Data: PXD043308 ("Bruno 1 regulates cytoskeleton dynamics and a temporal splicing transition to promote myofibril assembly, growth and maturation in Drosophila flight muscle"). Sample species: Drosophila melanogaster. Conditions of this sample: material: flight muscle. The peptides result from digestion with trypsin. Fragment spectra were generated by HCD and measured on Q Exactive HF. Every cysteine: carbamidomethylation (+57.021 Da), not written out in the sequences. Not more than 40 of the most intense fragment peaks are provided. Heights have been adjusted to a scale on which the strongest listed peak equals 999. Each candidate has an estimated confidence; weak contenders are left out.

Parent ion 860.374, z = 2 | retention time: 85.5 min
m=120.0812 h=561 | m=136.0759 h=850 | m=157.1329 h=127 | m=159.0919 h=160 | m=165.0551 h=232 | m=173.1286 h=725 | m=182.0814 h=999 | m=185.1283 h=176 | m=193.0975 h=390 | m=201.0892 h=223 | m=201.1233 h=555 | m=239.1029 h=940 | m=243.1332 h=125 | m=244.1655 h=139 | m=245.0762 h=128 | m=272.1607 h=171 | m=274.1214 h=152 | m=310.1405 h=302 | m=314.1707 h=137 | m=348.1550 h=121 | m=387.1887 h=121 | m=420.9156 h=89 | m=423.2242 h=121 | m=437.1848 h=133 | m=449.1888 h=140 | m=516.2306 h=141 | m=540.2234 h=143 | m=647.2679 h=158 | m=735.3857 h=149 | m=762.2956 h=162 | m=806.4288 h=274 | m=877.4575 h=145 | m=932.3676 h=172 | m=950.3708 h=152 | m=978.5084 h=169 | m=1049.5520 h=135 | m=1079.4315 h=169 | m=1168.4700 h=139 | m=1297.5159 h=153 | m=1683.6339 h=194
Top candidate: SLADEMDSTFAELAGY
Conf.: 0.99
Matched intensity: 74%; Taxon: Drosophila melanogaster; Observed mass: 1718.733 Da; Order taken from the database: S1-L2, S8-T9, F10-E12
Assignments:
y1	182.0814
y2	239.1029
y3	310.1405
y4	423.2242
b2	201.1233
b3	272.1607
b4	387.1887
b5	516.2306
b6	647.2679
b7	762.2956
b9	950.3708
b12	1297.5159
b9-H2O	932.3676
b10-H2O	1079.4315
a2	173.1286
a3	244.1655
LA-CO internal	157.1329
LA internal	185.1283
AE internal	201.0892
EL internal	243.1332
DE internal	245.0762
AEL internal	314.1707
FAE internal	348.1550
imm. F	120.0812
imm. Y	136.0759